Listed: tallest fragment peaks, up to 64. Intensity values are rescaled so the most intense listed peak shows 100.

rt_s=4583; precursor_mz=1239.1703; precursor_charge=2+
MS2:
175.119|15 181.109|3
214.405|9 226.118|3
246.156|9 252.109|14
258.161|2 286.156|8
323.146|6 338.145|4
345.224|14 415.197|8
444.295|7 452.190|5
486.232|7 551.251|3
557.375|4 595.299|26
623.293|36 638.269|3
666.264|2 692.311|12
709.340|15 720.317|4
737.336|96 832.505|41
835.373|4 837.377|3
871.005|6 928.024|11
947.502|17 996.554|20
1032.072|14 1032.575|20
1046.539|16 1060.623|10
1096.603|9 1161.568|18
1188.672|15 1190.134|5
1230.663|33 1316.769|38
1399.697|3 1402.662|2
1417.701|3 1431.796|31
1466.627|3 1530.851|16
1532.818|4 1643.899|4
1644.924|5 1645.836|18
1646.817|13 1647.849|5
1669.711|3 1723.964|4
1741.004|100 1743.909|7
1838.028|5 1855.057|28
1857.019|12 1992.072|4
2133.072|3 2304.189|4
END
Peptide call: VWEAHNPLVDKQIDQFLVVAR (0.99)
Mods: none
Elemental formula: C114H177N31O31
Theoretical neutral mass: 2476.3227 Da
Explained intensity: 84%
Cleavages seen: 16 of 20
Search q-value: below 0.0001
Taxon: Mus musculus
Neutral mass: 2476.326 Da
Stretches of unproven order: V1-W2, P7-L8, I13-D14, Q15-F16
Identified fragments: y1 +R 175.12, y2 +A 246.16, y3 +V 345.22, y4 +V 444.30, y5 +L 557.38, y7 +QF 832.51, y9 +ID 1060.62, y10 +Q 1188.67, y11 +K 1316.77, y12 +D 1431.80, y13 +V 1530.85, y15 +PL 1741.00, y15 2+ 871.01, y16 +N 1855.06, y16 2+ 928.02, y17 2+ +H 996.55, y18 2+ +A 1032.07, y19 2+ +E 1096.60, b2 +VW 286.16, b3 +E 415.20, b4 +A 486.23, b5 +H 623.29, b6 +N 737.34, b9 +PLV 1046.54, b10 +D 1161.57, b14 1645.84, y15-NH3 1723.96, y16-NH3 1838.03, b6-NH3 720.32, b12-H2O 1399.70, a2 258.16, a5 595.30, a6 709.34, p-NH3 2+ 1230.66, int HN 252.11, int AHN 323.15, int EAH 338.15, int EAHN 452.19, y18 2+ M+1 1032.58

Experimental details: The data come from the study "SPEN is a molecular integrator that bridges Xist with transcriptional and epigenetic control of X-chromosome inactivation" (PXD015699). The sample comes from Mus musculus. Conditions of this sample: material: nuclear extract; extract: GFP-trap immunoprecipitate. The sample was digested using trypsin. Instrument = Q Exactive HF-X; fragmentation = HCD.